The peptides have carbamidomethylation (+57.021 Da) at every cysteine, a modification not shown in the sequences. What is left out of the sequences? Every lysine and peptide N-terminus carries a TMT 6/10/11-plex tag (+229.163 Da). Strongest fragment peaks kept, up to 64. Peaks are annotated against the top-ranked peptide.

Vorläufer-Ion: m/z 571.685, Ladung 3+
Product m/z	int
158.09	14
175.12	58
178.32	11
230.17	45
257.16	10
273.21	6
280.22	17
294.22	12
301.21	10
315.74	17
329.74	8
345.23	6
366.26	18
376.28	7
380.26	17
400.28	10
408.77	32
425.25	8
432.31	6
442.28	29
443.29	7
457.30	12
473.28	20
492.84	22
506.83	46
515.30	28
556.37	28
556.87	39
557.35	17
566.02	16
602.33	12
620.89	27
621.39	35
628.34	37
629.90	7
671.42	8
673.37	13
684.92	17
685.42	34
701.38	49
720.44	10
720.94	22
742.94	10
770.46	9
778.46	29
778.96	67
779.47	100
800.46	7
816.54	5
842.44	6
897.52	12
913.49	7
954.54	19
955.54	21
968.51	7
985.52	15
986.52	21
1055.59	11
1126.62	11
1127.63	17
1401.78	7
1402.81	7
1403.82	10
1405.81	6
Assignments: 175.12 [y1+], 345.23 [y3+], 473.28 [y4+], 602.33 [y5+], 800.46 [y7+], 897.52 [y8+], 954.54 [y9+], 1055.59 [y10+], 1126.62 [y11+], 294.22 [b1++], 329.74 [b2++], 380.26 [b3++], 816.54 [b4+], 408.77 [b4++], 457.30 [b5++], 506.83 [b6++], 556.37 [b7++], 620.89 [b8++], 684.92 [b9++], 720.44 [b10++], 158.09 [y1-NH3+], 257.16 [y2-NH3+], 566.02 [p-NH3+++], 230.17 [intact tag], 621.39 [b8++ isotope], 955.54 [y9+ isotope]
ID: KATGPVVEQAVR [0.99]
Modified residues: only the fixed ones; Monoisotopic mass: 1712.0350 Da; Explained intensity: 41%; Backbone bonds with an ion: 11 of 11; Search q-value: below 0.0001; Species: Homo sapiens

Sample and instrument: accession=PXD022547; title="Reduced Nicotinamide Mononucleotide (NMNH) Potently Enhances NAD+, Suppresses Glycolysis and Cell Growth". The analysed material came from Homo sapiens. Sample conditions: material: cultured cells. Enzymatic digestion was performed using trypsin. MS instrument: Orbitrap Fusion Lumos | fragmentation: HCD.